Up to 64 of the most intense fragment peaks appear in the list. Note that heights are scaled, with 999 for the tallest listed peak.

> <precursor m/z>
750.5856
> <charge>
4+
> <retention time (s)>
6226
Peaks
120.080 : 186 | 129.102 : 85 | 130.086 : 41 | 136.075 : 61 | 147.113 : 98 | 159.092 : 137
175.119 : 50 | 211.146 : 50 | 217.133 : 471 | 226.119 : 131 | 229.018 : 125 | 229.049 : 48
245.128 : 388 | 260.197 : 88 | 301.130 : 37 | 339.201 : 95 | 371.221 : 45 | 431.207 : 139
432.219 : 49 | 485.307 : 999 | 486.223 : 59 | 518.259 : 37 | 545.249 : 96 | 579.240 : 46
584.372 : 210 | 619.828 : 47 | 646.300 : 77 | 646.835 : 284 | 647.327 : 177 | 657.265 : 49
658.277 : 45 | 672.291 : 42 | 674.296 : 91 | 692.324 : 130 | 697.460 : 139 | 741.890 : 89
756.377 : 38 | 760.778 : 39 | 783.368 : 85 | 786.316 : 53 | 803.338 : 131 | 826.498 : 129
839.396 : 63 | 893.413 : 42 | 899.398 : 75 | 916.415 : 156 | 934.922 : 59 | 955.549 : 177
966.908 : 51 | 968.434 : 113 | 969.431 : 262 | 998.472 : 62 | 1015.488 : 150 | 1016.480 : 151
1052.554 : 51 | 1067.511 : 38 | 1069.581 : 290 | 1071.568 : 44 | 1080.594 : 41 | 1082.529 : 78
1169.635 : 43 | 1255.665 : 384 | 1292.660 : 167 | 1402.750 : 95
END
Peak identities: 175.119 y1 +R, 518.259 y4 +VED, 783.368 y6 +HQ, 969.431 y8 +GE, 1082.529 y9 +I, 1292.660 y11 +PL, 646.835 y11^2+, 893.413 y15^2+, 966.908 y16^2+ +M[Oxidation], 579.240 b5, 692.324 b6 +I, 839.396 b7 +F, 968.434 b8 +E, 1067.511 b9 +V, 934.922 y16-CH4SO^2+, 120.080 imm(F), 136.075 imm(Y)
Top hit: DGKDYIFEVM[Oxidation]DC[Carbamidomethyl]SMPLIGEHQVEDR 0.75 or DGKDYIFEVMDC[Carbamidomethyl]SM[Oxidation]PLIGEHQVEDR 0.20

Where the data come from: The sample was taken from Homo sapiens. Experimental condition: material: frontal cortex; clinical group: Alzheimer's disease. Digestion enzyme: trypsin. Fragmentation was carried out by HCD, with Orbitrap Eclipse as the instrument.